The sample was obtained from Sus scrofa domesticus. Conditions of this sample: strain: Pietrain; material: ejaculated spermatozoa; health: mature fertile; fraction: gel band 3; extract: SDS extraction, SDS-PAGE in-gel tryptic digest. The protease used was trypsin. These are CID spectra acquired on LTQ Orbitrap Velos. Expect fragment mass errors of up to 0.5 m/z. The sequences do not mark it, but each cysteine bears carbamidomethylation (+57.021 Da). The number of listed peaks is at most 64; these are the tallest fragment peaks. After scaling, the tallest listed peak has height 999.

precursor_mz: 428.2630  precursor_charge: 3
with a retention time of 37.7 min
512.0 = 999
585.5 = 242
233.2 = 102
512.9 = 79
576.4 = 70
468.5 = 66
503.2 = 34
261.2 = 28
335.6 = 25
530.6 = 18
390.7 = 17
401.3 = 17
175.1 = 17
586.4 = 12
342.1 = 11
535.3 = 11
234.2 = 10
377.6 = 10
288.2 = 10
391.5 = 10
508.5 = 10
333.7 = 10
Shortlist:
1. LFSIRHQILR, probability 99%
Molecular formula: C59H99N19O13
Matched intensity: 83%
Cleavages seen: 3 of 9
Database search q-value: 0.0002
Neutral mass: 1281.767 Da
Order taken from the database: I4-R10
Fragment ions: [(233.2, "a(2)"), (261.2, "b(2)"), (468.5, "y(7)²⁺"), (512.0, "y(8)²⁺"), (576.4, "y(9)-H2O²⁺"), (585.5, "y(9)²⁺")]